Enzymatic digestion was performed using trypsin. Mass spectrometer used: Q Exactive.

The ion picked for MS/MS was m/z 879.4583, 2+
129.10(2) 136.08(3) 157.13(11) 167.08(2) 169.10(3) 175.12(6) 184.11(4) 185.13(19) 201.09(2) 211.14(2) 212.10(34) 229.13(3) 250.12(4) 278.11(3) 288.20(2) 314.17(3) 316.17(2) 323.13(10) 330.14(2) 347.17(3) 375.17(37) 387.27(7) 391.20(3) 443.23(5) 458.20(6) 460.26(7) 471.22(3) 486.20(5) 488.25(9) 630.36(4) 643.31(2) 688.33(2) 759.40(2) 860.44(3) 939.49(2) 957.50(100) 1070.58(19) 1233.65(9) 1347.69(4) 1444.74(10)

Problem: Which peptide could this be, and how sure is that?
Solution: LAEPNYLPTEQDVLR - 99%

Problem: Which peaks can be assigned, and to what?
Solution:
m/z 136.08: imm Y
m/z 157.13: a2
m/z 175.12: y1
m/z 184.11: int PN-CO
m/z 185.13: b2
m/z 201.09: int AE
m/z 211.14: int LP
m/z 212.10: int PN
m/z 250.12: int NY-CO
m/z 278.11: int NY
m/z 288.20: y2
m/z 314.17: b3
m/z 375.17: int PNY
m/z 387.27: y3
m/z 391.20: int NYL
m/z 488.25: int PNYL
m/z 630.36: y5
m/z 688.33: b6
m/z 759.40: y6
m/z 860.44: y7
m/z 939.49: y8-H2O
m/z 957.50: y8
m/z 1070.58: y9
m/z 1233.65: y10
m/z 1347.69: y11
m/z 1444.74: y12

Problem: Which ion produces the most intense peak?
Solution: m/z 957.50 is assigned as y8, that is, the last 8 residues (PTEQDVLR), charge 1+.

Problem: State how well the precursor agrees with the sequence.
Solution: Error +1.4 ppm vs. calculated m/z 879.4571.